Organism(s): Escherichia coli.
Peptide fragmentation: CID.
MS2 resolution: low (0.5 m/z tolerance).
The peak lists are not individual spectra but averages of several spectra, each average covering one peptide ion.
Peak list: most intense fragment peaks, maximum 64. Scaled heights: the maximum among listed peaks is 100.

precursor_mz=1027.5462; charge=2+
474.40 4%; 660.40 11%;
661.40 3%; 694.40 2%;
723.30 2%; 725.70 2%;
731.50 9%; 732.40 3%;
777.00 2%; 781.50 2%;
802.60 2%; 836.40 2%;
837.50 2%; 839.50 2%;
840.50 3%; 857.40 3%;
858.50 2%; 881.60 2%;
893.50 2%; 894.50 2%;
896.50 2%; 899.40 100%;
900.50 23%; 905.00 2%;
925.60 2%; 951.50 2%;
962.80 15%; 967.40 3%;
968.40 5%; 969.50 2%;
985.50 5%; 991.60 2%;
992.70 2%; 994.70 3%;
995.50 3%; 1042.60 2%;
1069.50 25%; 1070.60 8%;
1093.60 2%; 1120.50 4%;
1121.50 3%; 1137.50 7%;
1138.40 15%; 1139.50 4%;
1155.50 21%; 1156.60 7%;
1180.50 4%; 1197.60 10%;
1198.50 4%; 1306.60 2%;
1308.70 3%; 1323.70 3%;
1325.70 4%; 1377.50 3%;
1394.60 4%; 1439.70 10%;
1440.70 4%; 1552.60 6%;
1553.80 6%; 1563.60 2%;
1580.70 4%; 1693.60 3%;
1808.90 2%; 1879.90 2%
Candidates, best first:
1. LMSAVLNQQGLPAAWLDAR | 99%
Protein match: Bifunctional aspartokinase/homoserine dehydrogenase 2 (metL, P00562)
Ions assigned: y8 899.40, y10 1069.50, y8 isotope 900.50, b11 1155.50, b11-NH3 1138.40, y5 660.40, y13 1439.70, y11 1197.60, y6 731.50, y10 isotope 1070.60, b11 isotope 1156.60, b11-H2O 1137.50, b9 985.50, b9-NH3 968.40, y11-NH3 1180.50, y11 isotope 1198.50, b14 1394.60, y12 1325.70, y13 isotope 1440.70, b11-NH3 isotope 1139.50, b15 1580.70, y9-NH3 995.50, b8-NH3 840.50, b9-H2O 967.40, b8 857.40, y6 isotope 732.40, b13 1323.70, y12-NH3 1308.70, y5 isotope 661.40, b10 1042.60, y7 802.60, b8-H2O 839.50, b9-NH3 isotope 969.50, b17 1808.90, b18 1879.90, b13-NH3 1306.60, b8 isotope 858.50